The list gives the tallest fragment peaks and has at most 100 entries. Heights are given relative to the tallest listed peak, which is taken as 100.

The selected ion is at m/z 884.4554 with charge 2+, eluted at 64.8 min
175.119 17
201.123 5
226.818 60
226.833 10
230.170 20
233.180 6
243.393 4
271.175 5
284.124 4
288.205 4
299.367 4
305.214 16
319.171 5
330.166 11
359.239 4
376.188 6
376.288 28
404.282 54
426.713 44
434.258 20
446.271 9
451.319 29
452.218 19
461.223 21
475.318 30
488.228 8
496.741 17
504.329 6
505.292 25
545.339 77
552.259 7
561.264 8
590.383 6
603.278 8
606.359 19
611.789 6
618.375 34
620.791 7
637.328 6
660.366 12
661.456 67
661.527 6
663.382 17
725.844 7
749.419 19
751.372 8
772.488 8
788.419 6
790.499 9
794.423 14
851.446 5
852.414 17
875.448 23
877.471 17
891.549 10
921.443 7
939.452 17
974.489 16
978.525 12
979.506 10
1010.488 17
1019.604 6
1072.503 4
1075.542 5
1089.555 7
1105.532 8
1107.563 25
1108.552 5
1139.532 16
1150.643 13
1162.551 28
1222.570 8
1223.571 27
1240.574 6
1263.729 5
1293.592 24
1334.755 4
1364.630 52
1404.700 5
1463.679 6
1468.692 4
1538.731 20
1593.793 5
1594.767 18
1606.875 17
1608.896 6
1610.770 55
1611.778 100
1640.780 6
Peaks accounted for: 175.119 is y1; 271.175 is y2-NH3; 288.205 is y2; 305.214 is tag ion; 359.239 is y3; 376.288 is a1; 404.282 is b1; 446.271 is y4; 475.318 is b2; 545.339 is y5; 606.359 is b3; 660.366 is y6; 663.382 is b4; 794.423 is b5; 851.446 is b6; 875.448 is precursor-H2O(2+); 974.489 is y9; 979.506 is b7; 1105.532 is y10; 1108.552 is b8; 1162.551 is y11; 1223.571 is b9; 1293.592 is y12; 1364.630 is y13; 1463.679 is b12-NH3; 1593.793 is b13
Matches: {"(tmtpro)-VAMGMGQEDVSALR": 0.99}
Modifications: a TMTpro tag on the N-terminus | Molecular formula: C67[13C]7H127N19[15N]2O24S2 | Calculated mass: 1766.8980 Da | Cleavages seen: 13 of 13 | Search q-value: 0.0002
Probable co-eluting peptide: (tmtpro)-EAIMQTEPLK(tmtpro), charge 2, m/z 884.51; its peaks: 451.319 is y1; 505.292 is b2; 618.375 is b3; 661.456 is y3; 749.419 is b4; 790.499 is y4; 877.471 is b5; 891.549 is y5; 978.525 is b6; 1019.604 is y6; 1107.563 is b7; 1150.643 is y7; 1263.729 is y8

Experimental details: Enzyme used for proteolysis: trypsin. Data were collected on Orbitrap Fusion Lumos.